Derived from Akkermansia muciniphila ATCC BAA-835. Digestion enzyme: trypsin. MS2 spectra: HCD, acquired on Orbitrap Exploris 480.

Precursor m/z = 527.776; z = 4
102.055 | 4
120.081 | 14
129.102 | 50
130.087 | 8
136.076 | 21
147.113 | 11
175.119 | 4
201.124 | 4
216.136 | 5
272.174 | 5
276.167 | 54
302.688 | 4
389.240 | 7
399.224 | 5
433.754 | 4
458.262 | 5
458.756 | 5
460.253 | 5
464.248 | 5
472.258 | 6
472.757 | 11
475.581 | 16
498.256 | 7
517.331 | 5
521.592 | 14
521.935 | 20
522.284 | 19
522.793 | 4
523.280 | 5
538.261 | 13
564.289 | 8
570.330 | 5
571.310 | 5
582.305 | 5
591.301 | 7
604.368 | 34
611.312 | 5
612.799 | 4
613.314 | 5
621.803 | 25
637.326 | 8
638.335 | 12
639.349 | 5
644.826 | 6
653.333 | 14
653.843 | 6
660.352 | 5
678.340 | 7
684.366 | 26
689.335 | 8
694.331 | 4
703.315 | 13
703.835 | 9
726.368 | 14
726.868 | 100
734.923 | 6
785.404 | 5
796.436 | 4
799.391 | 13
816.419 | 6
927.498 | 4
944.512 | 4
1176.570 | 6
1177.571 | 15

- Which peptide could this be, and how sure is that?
  1. LGRELDDKEADYVSKLEK (99%)

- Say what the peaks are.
  147.113 = y(1); 389.240 = y(3); 517.331 = y(4); 604.368 = y(5); 302.688 = y(5)++; 433.754 = y(7)++; 591.301 = y(10)++; 475.581 = y(12)+++; 684.366 = b(6); 799.391 = b(7); 927.498 = b(8); 464.248 = b(8)++; 564.289 = b(10)++; 621.803 = b(11)++; 129.102 = y(1)-H2O; 130.087 = y(1)-NH3; 582.305 = y(10)-H2O++; 276.167 = b(5)-H2O++; 612.799 = b(11)-H2O++; 694.331 = b(12)-H2O++; 523.280 = p-H2O++++; 458.262 = SKLE internal; 102.055 = imm. E; 136.076 = imm. Y

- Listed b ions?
  b6, b7, b8, b10 and b11.

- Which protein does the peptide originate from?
  Non-specific serine/threonine protein kinase (Amuc_1769, B2UMN1), residues 117 to 134.

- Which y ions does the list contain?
  y1, y3, y4, y5, y7, y10 and y12.

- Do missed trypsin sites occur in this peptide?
  Yes, 3; the enzyme did not cut after R3, K8 and K15.